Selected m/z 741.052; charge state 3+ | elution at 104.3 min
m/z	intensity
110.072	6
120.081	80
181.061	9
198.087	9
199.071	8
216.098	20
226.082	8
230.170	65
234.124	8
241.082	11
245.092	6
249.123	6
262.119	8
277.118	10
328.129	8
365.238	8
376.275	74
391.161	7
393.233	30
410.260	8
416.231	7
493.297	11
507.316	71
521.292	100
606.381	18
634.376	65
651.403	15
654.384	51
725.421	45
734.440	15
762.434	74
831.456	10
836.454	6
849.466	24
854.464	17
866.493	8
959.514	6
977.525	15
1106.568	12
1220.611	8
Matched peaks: 521.292: b2+, 120.081: immonium F, 762.434: b4+, 376.275: y1+, 507.316: y2+, 230.170: tag ion, 634.376: b3+, 654.384: y3+, 725.421: y4+, 393.233: b1+, 849.466: b5+, 216.098: int. QS, 606.381: a3+, 854.464: y5+, 734.440: a4+, 977.525: b6+, 1106.568: b7+, 493.297: a2+, 277.118: int. FE, 831.456: b5-H2O+, 198.087: int. QS-H2O, 1220.611: b8+, 262.119: int. NF, 365.238: a1+, 234.124: int. NF-CO, 391.161: int. ENF, 836.454: y5-H2O+, 249.123: int. FE-CO, 959.514: b6-H2O+
Candidates, best first:
- [+229.1629]-YQLQSQENFEAFMK[+229.1629] (99%)
PTMs: a TMT 6/10/11-plex tag on the N-terminus and a TMT 6/10/11-plex tag on K14; Molecular formula: C95[13C]8H155N21[15N]2O29S; Matched intensity: 90%; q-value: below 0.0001; Source protein: Fatty acid-binding protein, liver (FABP1, P07148); Protein positions: 7-20; Taxon: Homo sapiens; Observed mass: 2220.134 Da; Order not fixed by the main ion series: none

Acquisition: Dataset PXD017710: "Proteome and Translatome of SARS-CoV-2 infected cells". Source species: Homo sapiens. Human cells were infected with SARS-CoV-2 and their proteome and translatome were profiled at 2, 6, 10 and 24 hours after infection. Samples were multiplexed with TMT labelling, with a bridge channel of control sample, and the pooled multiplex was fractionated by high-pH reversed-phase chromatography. Experimental condition: run type: fraction series; material: cells; fraction: 4. The peptides come from proteins digested with trypsin. Tandem mass spectra were obtained on Q Exactive HF by means of HCD fragmentation.